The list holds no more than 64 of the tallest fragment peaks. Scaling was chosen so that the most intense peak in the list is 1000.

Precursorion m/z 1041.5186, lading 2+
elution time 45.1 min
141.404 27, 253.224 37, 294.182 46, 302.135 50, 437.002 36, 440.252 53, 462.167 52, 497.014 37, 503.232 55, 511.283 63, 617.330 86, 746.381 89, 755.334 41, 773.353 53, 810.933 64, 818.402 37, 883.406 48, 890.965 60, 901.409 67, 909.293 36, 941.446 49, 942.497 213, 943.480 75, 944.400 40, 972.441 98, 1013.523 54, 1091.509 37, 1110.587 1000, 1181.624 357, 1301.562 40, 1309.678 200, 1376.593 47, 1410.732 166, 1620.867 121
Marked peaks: nothing assigned
Shortlist: no reliable match

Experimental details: The digest was prepared with trypsin. Spectra from LTQ Orbitrap, fragmentation method HCD.